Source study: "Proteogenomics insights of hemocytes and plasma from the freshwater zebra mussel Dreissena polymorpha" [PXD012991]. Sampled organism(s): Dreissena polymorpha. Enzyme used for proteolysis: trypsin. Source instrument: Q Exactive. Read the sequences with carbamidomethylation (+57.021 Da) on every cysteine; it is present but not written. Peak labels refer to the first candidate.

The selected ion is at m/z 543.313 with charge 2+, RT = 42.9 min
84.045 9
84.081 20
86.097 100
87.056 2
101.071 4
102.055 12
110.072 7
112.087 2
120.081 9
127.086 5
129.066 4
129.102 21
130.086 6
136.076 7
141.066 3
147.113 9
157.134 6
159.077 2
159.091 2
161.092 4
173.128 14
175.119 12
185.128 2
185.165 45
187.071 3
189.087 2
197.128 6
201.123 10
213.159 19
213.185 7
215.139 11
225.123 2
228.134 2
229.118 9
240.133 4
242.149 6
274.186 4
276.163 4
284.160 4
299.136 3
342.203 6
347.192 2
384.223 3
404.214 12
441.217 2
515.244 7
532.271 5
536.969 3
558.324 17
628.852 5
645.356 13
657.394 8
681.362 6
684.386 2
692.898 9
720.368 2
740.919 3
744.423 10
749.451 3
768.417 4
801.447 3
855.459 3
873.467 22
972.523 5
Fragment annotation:
84.045	immonium E-18
84.081	immonium K-17
86.097	immonium L/I
101.071	immonium Q
102.055	immonium E
129.066	GA internal
129.102	y1-18
130.086	y1-17
147.113	y1
185.165	a2
201.123	VE-28 internal
213.159	b2
229.118	VE internal
242.149	LQ internal
342.203	b3
347.192	y3
404.214	y4
515.244	y5-17
532.271	y5
645.356	y6
744.423	y7
855.459	y8-18
873.467	y8
Best candidate: IVEVLQGAEK (firm)
Monoisotopic mass: 1084.6128 Da | Bond coverage: 7 of 9 | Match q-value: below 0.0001 | Protein match: DJ-1/PfpI domain-containing protein (DPMN_123634, A0A9D4GQQ4) | Organism: Dreissena polymorpha | Stretches of unproven order: I1-V2, A8-E9